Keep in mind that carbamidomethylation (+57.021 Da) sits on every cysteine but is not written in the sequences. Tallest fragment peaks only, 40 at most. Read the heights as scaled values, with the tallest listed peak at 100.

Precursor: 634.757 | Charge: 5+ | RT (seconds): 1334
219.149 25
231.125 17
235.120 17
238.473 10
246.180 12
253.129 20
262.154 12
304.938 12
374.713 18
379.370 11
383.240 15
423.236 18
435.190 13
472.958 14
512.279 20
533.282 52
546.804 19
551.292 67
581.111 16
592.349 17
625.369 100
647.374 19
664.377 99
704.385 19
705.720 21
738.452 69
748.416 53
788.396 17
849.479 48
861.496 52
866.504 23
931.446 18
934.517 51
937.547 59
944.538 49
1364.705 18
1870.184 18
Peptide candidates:
#1 IPVRFFTPVFVIGRTVGWCAQLLEHVK - 90%
PTMs: only the fixed ones
Formula: C151H233N39O34S
Calculated monoisotopic mass: 3168.7423 Da
Bond coverage: 8 of 26
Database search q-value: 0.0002
Organism: Helicobacter pylori
Ions assigned: y2 at 246.18, y3 at 383.24, y4 at 512.28, y5 at 625.37, y6 at 738.45, int(PVRFFT) at 748.42, y7-NH3 at 849.48, b7 at 861.50, y7 at 866.50, y8 at 937.55

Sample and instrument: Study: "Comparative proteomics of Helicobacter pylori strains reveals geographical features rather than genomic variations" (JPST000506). Sample details: organism: Helicobacter pylori. Digest: trypsin.